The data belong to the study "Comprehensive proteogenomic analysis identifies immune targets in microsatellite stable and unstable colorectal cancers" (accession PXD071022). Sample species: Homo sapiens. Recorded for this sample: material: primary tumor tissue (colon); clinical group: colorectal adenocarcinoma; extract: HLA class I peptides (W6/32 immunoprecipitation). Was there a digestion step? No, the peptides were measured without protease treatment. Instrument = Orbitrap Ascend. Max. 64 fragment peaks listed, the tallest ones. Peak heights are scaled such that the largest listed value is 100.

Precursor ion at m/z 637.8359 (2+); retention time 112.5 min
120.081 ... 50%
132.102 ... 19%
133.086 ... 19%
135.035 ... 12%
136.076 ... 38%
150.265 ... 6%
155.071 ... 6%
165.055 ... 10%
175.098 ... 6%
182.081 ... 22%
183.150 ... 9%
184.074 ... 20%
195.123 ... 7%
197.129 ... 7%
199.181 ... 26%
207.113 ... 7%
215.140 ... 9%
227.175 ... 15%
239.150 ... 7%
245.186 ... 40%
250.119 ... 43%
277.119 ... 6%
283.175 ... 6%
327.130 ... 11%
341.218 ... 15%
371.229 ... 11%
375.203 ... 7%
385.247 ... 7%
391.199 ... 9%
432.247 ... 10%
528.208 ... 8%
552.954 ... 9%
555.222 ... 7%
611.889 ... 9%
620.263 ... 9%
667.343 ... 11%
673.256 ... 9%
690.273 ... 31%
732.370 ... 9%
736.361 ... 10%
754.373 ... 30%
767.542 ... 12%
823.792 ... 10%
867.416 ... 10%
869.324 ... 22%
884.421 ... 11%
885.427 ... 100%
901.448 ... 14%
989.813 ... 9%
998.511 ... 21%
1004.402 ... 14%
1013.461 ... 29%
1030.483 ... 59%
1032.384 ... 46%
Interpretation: ILNPDNSFEIL (high)
Monoisotopic mass: 1273.6554 Da; Precursor error: +1.4 ppm; Backbone bonds with an ion: 7 of 10; Source protein: Calnexin (CANX, P27824); Protein positions: 241-251; Taxon: Homo sapiens; Measured neutral mass: 1273.657 Da; Residues whose order the peaks leave open: P4-N6
Fragment assignments:
120.081 ... 50% Imm-F
132.102 ... 19% y1
133.086 ... 19% ?
135.035 ... 12% ?
136.076 ... 38% ?
150.265 ... 6% ?
155.071 ... 6% ?
165.055 ... 10% ?
175.098 ... 6% ?
182.081 ... 22% ?
183.150 ... 9% ?
184.074 ... 20% ?
195.123 ... 7% ?
197.129 ... 7% ?
199.181 ... 26% a2
207.113 ... 7% ?
215.140 ... 9% ?
227.175 ... 15% b2
239.150 ... 7% ?
245.186 ... 40% y2
250.119 ... 43% ?
277.119 ... 6% ?
283.175 ... 6% ?
327.130 ... 11% internal NPD
341.218 ... 15% b3
371.229 ... 11% ?
375.203 ... 7% ?
385.247 ... 7% ?
391.199 ... 9% ?
432.247 ... 10% ?
528.208 ... 8% ?
552.954 ... 9% ?
555.222 ... 7% ?
611.889 ... 9% ?
620.263 ... 9% ?
667.343 ... 11% b6
673.256 ... 9% ?
690.273 ... 31% internal PDNSFE
732.370 ... 9% ?
736.361 ... 10% b7-H2O
754.373 ... 30% b7
767.542 ... 12% ?
823.792 ... 10% ?
867.416 ... 10% ?
869.324 ... 22% ?
884.421 ... 11% b8-NH3
885.427 ... 100% ?
901.448 ... 14% b8
989.813 ... 9% ?
998.511 ... 21% ?
1004.402 ... 14% ?
1013.461 ... 29% b9-NH3
1030.483 ... 59% b9
1032.384 ... 46% ?